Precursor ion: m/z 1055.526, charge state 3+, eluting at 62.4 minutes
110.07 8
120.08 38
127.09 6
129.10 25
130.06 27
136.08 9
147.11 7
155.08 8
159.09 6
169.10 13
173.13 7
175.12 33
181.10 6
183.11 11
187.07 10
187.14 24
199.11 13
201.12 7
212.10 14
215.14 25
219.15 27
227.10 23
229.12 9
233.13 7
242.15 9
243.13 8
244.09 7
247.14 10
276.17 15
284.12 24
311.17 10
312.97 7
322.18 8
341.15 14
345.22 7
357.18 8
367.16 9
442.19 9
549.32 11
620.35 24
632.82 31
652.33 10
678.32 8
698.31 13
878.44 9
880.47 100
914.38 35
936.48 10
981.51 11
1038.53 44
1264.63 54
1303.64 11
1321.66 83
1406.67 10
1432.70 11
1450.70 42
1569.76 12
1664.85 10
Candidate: VFPNEEDLTDLQVTIEGPEGTPYAGGLFR
Match probability: 90%
Runners-up: none found
PTMs: none; Elemental formula: C142H214N34O48; Explained intensity: 78%; Backbone bonds with an ion: 12 of 28; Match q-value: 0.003; From protein: Ubiquitin-conjugating enzyme E2 S (UBE2S, Q16763); Protein positions: 33-61; Protein's organism: Homo sapiens
Ions assigned:
110.07 8 none
120.08 38 imm. F
127.09 6 internal GP-CO
129.10 25 none
130.06 27 none
136.08 9 imm. Y
147.11 7 none
155.08 8 internal GP
159.09 6 none
169.10 13 none
173.13 7 internal VT-CO
175.12 33 y_1
181.10 6 internal TP-H2O
183.11 11 internal VT-H2O
187.07 10 internal EG
187.14 24 internal LT-CO
199.11 13 internal TP
201.12 7 internal VT
212.10 14 internal PN
215.14 25 internal LT
219.15 27 a_2
227.10 23 internal PE
229.12 9 internal DL
233.13 7 none
242.15 9 internal LQ
243.13 8 internal IE
244.09 7 internal NE
247.14 10 b_2
276.17 15 none
284.12 24 internal EGP
311.17 10 none
312.97 7 none
322.18 8 y_2
341.15 14 internal PNE
345.22 7 none
357.18 8 internal DLQ
367.16 9 none
442.19 9 none
549.32 11 y_5
620.35 24 y_6
632.82 31 y_12++
652.33 10 y_13-H2O++
678.32 8 none
698.31 13 b_6-H2O
878.44 9 none
880.47 100 y_8
914.38 35 none
936.48 10 none
981.51 11 y_9
1038.53 44 y_10
1264.63 54 y_12
1303.64 11 y_13-H2O
1321.66 83 y_13
1406.67 10 none
1432.70 11 y_14-H2O
1450.70 42 y_14
1569.76 12 none
1664.85 10 y_16

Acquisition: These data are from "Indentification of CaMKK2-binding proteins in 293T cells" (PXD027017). The sample was obtained from Homo sapiens. The digest was prepared with trypsin. Mass spectrometer: Q Exactive. Fragmentation method: HCD.